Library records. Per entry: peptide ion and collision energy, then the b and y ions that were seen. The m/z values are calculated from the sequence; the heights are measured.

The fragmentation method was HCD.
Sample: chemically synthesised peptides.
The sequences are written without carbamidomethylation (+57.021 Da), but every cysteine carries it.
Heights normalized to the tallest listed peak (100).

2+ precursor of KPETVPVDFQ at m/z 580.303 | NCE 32
147.076; 100 (y1)
226.155; 8 (b2)
294.145; 36 (y2)
326.687; 6 (b6^2)
355.198; 9 (b3)
456.245; 6 (b4)
555.314; 78 (b5)
605.293; 18 (y5)
652.366; 4 (b6)
751.435; 20 (b7)
866.462; 66 (b8)
1013.530; 16 (b9)

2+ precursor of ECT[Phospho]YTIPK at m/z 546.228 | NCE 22
147.113; 5 (y1)
244.166; 100 (y2)
290.081; 5 (b2)
357.250; 14 (y3)
458.297; 15 (y4)
471.095; 2 (b3)
481.706; 5 (y7^2)
621.361; 8 (y5)
735.206; 2 (b5)
802.375; 7 (y6)
848.290; 2 (b6)

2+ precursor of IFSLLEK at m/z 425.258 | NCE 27
147.113; 5 (y1)
261.160; 15 (b2)
276.155; 15 (y2)
348.192; 6 (b3)
368.716; 2 (y6^2)
389.239; 15 (y3)
461.276; 2 (b4)
502.324; 7 (y4)
589.356; 100 (y5)
736.424; 72 (y6)

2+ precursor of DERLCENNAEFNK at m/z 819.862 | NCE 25
147.113; 5 (y1)
261.156; 15 (y2)
401.178; 3 (b3)
408.224; 20 (y3)
514.262; 2 (b4)
537.267; 7 (y4)
551.733; 7 (b9^2)
608.304; 1 (y5)
616.254; 6 (b10^2)
674.293; 1 (b5)
697.828; 9 (y11^2)
722.347; 3 (y6)
762.349; 100 (y12^2)
803.335; 10 (b6)
836.390; 5 (y7)
917.378; 3 (b7)
965.432; 3 (y8)
1031.421; 4 (b8)
1102.458; 9 (b9)
1125.463; 3 (y9)
1231.501; 27 (b10)
1238.547; 2 (y10)
1378.569; 11 (b11)
1492.612; 6 (b12)

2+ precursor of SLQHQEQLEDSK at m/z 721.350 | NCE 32
147.113; 23 (y1)
201.123; 20 (b2)
234.145; 100 (y2)
329.182; 10 (b3)
349.172; 38 (y3)
426.204; 3 (b7^2)
466.241; 23 (b4)
478.214; 22 (y4)
482.746; 2 (b8^2)
547.267; 2 (b9^2)
557.262; 50 (y9^2)
591.298; 17 (y5)
594.299; 25 (b5)
604.781; 4 (b10^2)
621.291; 12 (y10^2)
677.833; 5 (y11^2)
719.357; 12 (y6)
723.342; 19 (b6)
848.400; 31 (y7)
851.401; 22 (b7)
964.485; 14 (b8)
976.458; 33 (y8)
1093.527; 13 (b9)
1113.517; 45 (y9)
1208.554; 24 (b10)
1241.576; 5 (y10)
1295.586; 4 (b11)

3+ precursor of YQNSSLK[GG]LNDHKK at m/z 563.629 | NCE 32
147.113; 7 (y1)
275.208; 10 (y2)
292.129; 34 (b2)
377.714; 1 (y6^2)
406.172; 3 (b3)
412.267; 19 (y3)
498.783; 8 (y7^2)
527.294; 7 (y4)
555.325; 6 (y8^2)
598.841; 20 (y9^2)
641.337; 20 (y5)
642.357; 36 (y10^2)
693.320; 1 (b6)
699.378; 100 (y11^2)
754.421; 46 (y6)
763.408; 16 (y12^2)
996.559; 17 (y7)
1109.643; 6 (y8)
1196.675; 5 (y9)
1283.707; 2 (y10)

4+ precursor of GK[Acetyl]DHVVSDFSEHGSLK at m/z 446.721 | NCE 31
147.113; 48 (y1)
228.134; 19 (b2)
240.614; 12 (b4^2)
260.197; 7 (y2)
271.158; 13 (y5^2)
290.148; 6 (b5^2)
335.680; 4 (y6^2)
339.682; 5 (b6^2)
343.161; 4 (b3)
347.229; 7 (y3)
379.196; 28 (y7^2)
404.250; 39 (y4)
452.730; 63 (y8^2)
480.220; 100 (b4)
510.243; 22 (y9^2)
519.583; 28 (y14^3)
541.309; 46 (y5)
553.759; 76 (y10^2)
579.289; 52 (b5)
603.293; 27 (y11^2)
652.828; 5 (y12^2)
670.352; 20 (y6)
678.357; 13 (b6)
757.384; 62 (y7)
880.416; 14 (b8)
904.452; 24 (y8)
1019.479; 20 (y9)
1106.511; 33 (y10)

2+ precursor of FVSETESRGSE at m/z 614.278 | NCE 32
148.060; 2 (y1)
247.144; 16 (b2)
334.176; 3 (b3)
448.215; 2 (y4)
535.247; 10 (y5)
664.290; 8 (y6)
765.337; 26 (y7)
894.380; 11 (y8)
981.412; 100 (y9)
1080.496; 5 (b10)

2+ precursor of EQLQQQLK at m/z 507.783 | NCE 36
147.113; 74 (y1)
258.108; 51 (b2)
260.197; 55 (y2)
379.232; 2 (y6^2)
388.255; 38 (y3)
516.314; 68 (y4)
644.373; 72 (y5)
757.457; 100 (y6)

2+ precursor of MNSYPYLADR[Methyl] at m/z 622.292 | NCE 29
189.135; 8 (y1)
246.091; 22 (b2)
304.162; 1 (y2)
333.123; 19 (b3)
374.703; 13 (y6^2)
375.199; 6 (y3)
456.235; 3 (y7^2)
488.283; 4 (y4)
651.346; 6 (y5)
748.399; 100 (y6)
911.462; 11 (y7)
998.494; 23 (y8)
1112.537; 5 (y9)